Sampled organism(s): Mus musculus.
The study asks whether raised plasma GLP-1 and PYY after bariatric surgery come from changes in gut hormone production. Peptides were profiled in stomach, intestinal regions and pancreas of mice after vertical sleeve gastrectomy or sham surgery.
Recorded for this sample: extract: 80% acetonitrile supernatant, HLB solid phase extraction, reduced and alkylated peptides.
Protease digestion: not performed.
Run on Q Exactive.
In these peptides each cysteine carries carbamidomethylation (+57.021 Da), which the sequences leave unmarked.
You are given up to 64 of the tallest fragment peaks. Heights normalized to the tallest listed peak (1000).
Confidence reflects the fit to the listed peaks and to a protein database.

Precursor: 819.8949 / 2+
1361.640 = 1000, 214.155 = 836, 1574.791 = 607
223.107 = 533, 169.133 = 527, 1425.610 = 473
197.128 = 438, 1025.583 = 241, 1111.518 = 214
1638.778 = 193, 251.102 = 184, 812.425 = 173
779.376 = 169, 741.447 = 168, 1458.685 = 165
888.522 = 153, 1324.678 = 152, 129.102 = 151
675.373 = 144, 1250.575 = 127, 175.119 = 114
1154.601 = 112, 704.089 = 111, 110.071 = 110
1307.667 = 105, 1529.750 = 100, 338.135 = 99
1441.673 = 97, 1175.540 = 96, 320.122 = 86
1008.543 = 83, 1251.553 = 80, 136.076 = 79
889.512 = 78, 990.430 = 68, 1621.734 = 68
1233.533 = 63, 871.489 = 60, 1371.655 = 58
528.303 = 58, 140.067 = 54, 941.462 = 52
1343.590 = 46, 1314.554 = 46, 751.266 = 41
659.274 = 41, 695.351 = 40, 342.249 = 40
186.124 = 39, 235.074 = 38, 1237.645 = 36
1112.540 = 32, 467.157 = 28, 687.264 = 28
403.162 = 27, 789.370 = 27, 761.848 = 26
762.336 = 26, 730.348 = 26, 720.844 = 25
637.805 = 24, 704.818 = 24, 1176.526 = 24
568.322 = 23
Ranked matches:
1) SYSM[Oxidation]EHFRWGKPV-[Amidated] | 99%
Modified residues: oxidation on M4 and amidation on the C-terminus
Monoisotopic mass: 1637.7773 Da
Error: -1.2 ppm
Share of listed intensity explained: 54%
Backbone bonds with an ion: 9 of 12
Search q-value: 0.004
Protein: Pro-opiomelanocortin (Pomc, P01193)
Location: 124-136
Organism: Mus musculus
Stretches of unproven order: S1-Y2, R8-G10
Ions assigned:
- H immonium, 110.071
- Y immonium, 136.076
- y(2), 214.155
- a(2), 223.107
- b(2), 251.102
- b(3)-H2O, 320.122
- b(3), 338.135
- y(3), 342.249
- b(4)-H2O, 467.157
- int. RWGK, 528.303
- y(5)-NH3, 568.322
- b(11)-NH3++, 704.818
- y(6), 741.447
- b(6), 751.266
- b(12)++, 761.848
- y(7)-NH3, 871.489
- y(7), 888.522
- y(8)-NH3, 1008.543
- y(8), 1025.583
- y(9), 1154.601
- b(9)-CH4SO, 1176.526
- b(10)-CH4SO, 1233.533
- b(11)-CH4SO, 1361.640
- y(11)-NH3, 1371.655
- b(11), 1425.610
- b(12)-CH4SO, 1458.685
- prec, 1638.778